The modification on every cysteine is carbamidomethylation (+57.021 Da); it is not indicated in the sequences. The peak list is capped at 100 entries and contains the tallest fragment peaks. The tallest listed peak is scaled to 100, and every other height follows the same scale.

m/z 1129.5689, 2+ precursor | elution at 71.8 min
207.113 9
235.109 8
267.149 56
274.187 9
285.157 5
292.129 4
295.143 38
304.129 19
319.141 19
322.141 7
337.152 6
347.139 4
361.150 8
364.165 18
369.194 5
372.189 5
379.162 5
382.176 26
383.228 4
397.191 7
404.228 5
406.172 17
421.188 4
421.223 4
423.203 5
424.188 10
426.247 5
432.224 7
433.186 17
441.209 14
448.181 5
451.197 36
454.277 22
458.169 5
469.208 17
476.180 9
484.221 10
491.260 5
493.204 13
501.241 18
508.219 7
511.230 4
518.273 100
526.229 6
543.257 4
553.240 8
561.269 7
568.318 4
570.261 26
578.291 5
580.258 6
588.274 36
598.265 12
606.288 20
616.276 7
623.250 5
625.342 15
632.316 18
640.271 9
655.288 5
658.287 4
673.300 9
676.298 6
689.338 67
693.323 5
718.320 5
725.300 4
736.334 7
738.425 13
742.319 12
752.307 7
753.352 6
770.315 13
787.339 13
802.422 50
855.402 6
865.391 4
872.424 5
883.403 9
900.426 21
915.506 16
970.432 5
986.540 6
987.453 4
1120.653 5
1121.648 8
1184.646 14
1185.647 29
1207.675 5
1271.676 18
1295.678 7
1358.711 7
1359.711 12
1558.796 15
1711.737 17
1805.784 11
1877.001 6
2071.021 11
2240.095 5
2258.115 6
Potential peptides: {"FFSSFGNLSSPTAILGNPM[Oxidation]VR": "99%"}
Calculated monoisotopic mass: 2257.1201 Da; Precursor mass error: +1.4 ppm; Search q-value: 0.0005; Observed mass: 2257.123 Da; Order not shown by the fragments: P11-T12, V20-R21
Annotated peaks: y_2 +VR = 274.187 | y_3 +M[Oxidation] = 421.223 | y_4 +P = 518.273 | y_5 +N = 632.316 | y_6 +G = 689.338 | y_7 +L = 802.422 | y_8 +I = 915.506 | y_9 +A = 986.540 | y_11 +PT = 1184.646 | y_12 +S = 1271.676 | y_13 +S = 1358.711 | b_2 +FF = 295.143 | b_3 +S = 382.176 | b_4 +S = 469.208 | b_5 +F = 616.276 | b_6 +G = 673.300 | b_7 +N = 787.339 | b_8 +L = 900.426 | b_9 +S = 987.453 | y_4-64 = 454.277 | y_5-64 = 568.318 | y_6-64 = 625.342 | y_7-64 = 738.425 | y_11-64 = 1120.653 | y_12-64 = 1207.675 | b_3-18 = 364.165 | b_4-18 = 451.197 | b_5-18 = 598.265 | b_6-18 = 655.288 | b_7-17 = 770.315 | b_8-17 = 883.403 | b_9-17 = 970.432 | a_2 = 267.149 | a_4 = 441.209 | a_8 = 872.424 | prec = 2258.115 | internal FS-28 = 207.113 | internal FS = 235.109 | internal GNL = 285.157 | internal SFG = 292.129 | internal FSS-18 = 304.129 | internal FGN = 319.141 | internal FSS = 322.141 | internal GNLS = 372.189 | internal SSFG = 379.162 | internal PTAI = 383.228 | internal SFGN = 406.172 | internal FGNL = 432.224

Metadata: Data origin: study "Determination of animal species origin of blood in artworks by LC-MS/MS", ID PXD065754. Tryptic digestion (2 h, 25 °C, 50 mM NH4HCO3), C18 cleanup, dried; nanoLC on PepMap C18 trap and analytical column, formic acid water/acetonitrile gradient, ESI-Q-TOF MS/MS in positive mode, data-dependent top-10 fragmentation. Sample conditions: extract: tryptic peptide digest. The proteins underwent trypsin digestion. Instrument | timsTOF HT.